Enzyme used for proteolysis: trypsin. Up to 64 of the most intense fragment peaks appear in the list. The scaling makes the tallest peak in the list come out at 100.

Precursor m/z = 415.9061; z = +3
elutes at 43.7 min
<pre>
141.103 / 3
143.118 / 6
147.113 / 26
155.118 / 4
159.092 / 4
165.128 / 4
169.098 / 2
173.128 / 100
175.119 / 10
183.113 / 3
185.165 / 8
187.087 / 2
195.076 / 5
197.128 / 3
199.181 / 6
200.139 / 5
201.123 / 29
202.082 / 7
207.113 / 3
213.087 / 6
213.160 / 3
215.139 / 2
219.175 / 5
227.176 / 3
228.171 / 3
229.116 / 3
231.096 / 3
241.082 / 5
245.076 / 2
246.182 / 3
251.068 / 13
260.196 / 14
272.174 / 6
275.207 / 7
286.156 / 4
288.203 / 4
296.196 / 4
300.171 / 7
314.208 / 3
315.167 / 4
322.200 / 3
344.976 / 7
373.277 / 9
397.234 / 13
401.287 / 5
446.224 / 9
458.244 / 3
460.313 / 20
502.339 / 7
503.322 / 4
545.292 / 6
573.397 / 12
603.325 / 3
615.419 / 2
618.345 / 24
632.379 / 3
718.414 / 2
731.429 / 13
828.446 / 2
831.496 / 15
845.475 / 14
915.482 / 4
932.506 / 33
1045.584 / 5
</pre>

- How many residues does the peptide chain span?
  Number of residues: 11.

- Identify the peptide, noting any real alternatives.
  SLLSNLDEVKK (confidence 99%)

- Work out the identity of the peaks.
  y1 = 147.113, y2 = 275.207, y4 = 503.322, y5 = 618.345, y6 = 731.429, y7 = 845.475, y8 = 932.506, y9 = 1045.584, b2 = 201.123, b3 = 314.208, y7-NH3 = 828.446, y8-NH3 = 915.482, y8-NH3^2 = 458.244, b2-H2O = 183.113, b3-H2O = 296.196, a2 = 173.128, int LL-CO = 199.181, int SN = 202.082, int LL = 227.176, int VK = 228.171, int LD = 229.116, int DE = 245.076, int LSN = 315.167

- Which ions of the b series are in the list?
  b2 and b3.

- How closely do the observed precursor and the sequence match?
  The theoretical value, m/z 415.9065, yields a relative error of -0.9 ppm.

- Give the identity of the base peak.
  The ion observed at m/z 173.128 is a2. It represents the first 2 residues (SL), charge 1+, minus CO.

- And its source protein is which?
  Programmed cell death 6-interacting protein (PDCD6IP, Q8WUM4), residues 554 to 564.